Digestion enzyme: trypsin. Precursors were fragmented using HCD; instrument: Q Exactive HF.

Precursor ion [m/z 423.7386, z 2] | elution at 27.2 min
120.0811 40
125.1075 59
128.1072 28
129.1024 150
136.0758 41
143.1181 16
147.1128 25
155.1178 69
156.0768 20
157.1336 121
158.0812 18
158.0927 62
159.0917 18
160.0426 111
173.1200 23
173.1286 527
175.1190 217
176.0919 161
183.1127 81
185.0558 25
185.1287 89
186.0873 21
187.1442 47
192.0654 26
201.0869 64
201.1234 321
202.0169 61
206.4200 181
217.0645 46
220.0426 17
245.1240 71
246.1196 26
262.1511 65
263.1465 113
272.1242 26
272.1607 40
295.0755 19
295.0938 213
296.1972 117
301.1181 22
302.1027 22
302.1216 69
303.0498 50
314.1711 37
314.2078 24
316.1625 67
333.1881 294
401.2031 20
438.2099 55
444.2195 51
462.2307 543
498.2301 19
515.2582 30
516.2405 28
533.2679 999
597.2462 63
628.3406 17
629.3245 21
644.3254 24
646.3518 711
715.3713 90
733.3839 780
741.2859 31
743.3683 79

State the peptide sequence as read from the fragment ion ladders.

Neutral precursor mass: 845.463 Da, from m/z 423.7386 at charge 2+.

y-ion ladder, read starting at the C-terminus, from H2O plus a proton (19.018):
y1 175.1190: +156.1012 = R
y2 262.1511: +87.0321 = S
y3 333.1881: +71.0370 = A
y4 462.2307: +129.0426 = E
y5 533.2679: +71.0372 = A
y6 646.3518: +113.0839 = L/I
y7 733.3839: +87.0321 = S
From the last y ion to the whole peptide (MH+): 113.09 = L/I

The b series goes from the N-terminus, and its starting value is a proton (1.007):
b2 201.1234: +200.1161 = maybe L/I + S, or T + V; order not shown
b3 314.2078: +113.0844 = L/I

Answer: the peptide is LSLAEASR, with calculated mass 845.461 Da. The ladders do not distinguish L from I.

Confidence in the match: confident, 99%
Assigned peaks: 533.27 is y5, 733.38 is y7, 646.35 is y6, 462.23 is y4, 173.13 is a2, 201.12 is b2, 333.19 is y3, 175.12 is y1, 157.13 is internal LA-CO, 296.20 is b3-H2O, 715.37 is y7-H2O, 185.13 is internal LA, 183.11 is b2-H2O, 245.12 is y2-NH3, 316.16 is y3-NH3, 262.15 is y2, 201.09 is internal AE, 158.09 is y1-NH3, 444.22 is y4-H2O, 272.16 is internal SLA, 314.17 is internal LAE, 515.26 is y5-H2O, 516.24 is y5-NH3, 272.12 is internal AEA, 314.21 is b3, 629.32 is y6-NH3, 401.20 is internal SLAE, 628.34 is y6-H2O